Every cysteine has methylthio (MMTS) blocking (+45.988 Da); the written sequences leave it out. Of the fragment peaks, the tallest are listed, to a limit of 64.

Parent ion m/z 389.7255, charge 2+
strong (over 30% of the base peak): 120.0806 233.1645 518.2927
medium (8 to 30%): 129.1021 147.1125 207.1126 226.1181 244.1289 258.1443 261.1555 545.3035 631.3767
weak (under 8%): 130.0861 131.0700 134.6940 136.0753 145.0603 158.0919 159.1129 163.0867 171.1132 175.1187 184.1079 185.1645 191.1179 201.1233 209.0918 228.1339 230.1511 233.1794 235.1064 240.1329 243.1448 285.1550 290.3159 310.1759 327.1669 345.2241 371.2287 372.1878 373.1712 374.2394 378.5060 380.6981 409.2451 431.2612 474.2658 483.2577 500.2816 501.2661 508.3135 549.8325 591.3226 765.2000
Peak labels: 147.1125: y1; 374.2394: y3; 431.2612: y4; 631.3767: y6; 518.2927: b5; 129.1021: y1-H2O; 130.0861: y1-NH3; 243.1448: y2-H2O; 244.1289: y2-NH3; 501.2661: y5-NH3; 500.2816: b5-H2O; 233.1645: a2; 145.0603: int. SG; 171.1132: int. GL; 201.1233: int. IS; 228.1339: int. LN; 240.1329: int. ISG-H2O; 258.1443: int. ISG; 285.1550: int. GLN; 371.2287: int. ISGL; 372.1878: int. SGLN; 120.0806: immonium F
Best hit: FISGLNK [confident, 99%]
Modifications: none
Calculated mass: 777.4385 Da
Precursor error: -2.6 ppm
Bonds covered: 5 of 6
Observed mass: 777.436 Da

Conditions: Taxonomy: Marchantia polymorpha. Protein cleavage by trypsin. Fragmentation: HCD; instrument: Orbitrap Exploris 480.